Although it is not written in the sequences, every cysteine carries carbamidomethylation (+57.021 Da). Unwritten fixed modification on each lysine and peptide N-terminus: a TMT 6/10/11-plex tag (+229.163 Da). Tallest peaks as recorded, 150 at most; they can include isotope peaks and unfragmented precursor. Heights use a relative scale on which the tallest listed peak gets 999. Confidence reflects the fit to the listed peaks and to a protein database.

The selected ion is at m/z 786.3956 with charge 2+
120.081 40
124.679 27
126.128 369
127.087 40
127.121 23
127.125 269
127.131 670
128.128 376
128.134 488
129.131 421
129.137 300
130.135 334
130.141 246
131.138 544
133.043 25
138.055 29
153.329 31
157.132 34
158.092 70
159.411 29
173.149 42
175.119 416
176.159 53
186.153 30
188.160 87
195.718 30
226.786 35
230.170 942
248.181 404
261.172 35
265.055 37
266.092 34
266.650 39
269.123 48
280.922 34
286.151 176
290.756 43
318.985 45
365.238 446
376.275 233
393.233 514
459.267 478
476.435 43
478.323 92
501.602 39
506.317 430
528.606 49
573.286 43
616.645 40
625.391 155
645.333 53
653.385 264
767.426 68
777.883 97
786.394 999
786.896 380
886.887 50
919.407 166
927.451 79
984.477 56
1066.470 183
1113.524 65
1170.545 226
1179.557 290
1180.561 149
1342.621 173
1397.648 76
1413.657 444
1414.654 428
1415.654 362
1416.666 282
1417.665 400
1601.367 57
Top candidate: YLFNCGEGVQR [99%]
Calculated mass: 1570.7765 Da | Precursor error: +0.1 ppm | Intensity explained: 74% | Bonds covered: 9 of 10 | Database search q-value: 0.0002 | Protein: Zinc phosphodiesterase ELAC protein 2 (ELAC2, Q9BQ52) | Position in protein: 83-93 | Precursor neutral mass: 1570.777 Da | Order not shown by the fragments: V9-Q10
Interpreted peaks:
| m/z | ion |
|---|---|
| 175.12 | y1 |
| 459.27 | y4 |
| 645.33 | y6 |
| 919.41 | y8 |
| 1066.47 | y9 |
| 1179.56 | y10 |
| 393.23 | b1 |
| 506.32 | b2 |
| 653.39 | b3 |
| 767.43 | b4 |
| 927.45 | b5 |
| 984.48 | b6 |
| 1113.52 | b7 |
| 1170.55 | b8 |
| 158.09 | y1-NH3 |
| 286.15 | y2-NH3 |
| 365.24 | a1 |
| 478.32 | a2 |
| 625.39 | a3 |
| 777.88 | parent-NH3²⁺ |
| 786.39 | parent²⁺ |
| 120.08 | F immonium |
| 133.04 | C(cam) immonium |
| 230.17 | whole tag |
| 126.13 | tag reporter |
| 127.12 | tag reporter |
| 127.13 | tag reporter |
| 127.13 | tag reporter |
| 128.13 | tag reporter |
| 128.13 | tag reporter |
| 129.13 | tag reporter |
| 129.14 | tag reporter |
| 130.14 | tag reporter |
| 130.14 | tag reporter |
| 131.14 | tag reporter |
| 786.90 | parent²⁺ iso1 |
| 1180.56 | y10 iso1 |

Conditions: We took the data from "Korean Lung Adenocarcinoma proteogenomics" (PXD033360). Taxonomy: Homo sapiens. Experimental condition: material: lung tissue; clinical group: never-smoker lung adenocarcinoma without EGFR or ALK alteration; extract: tryptic peptides, high-pH reversed-phase fraction, global proteome; fraction: 9. Proteolytic enzyme: trypsin. Note that the data were acquired on Q Exactive with HCD fragmentation.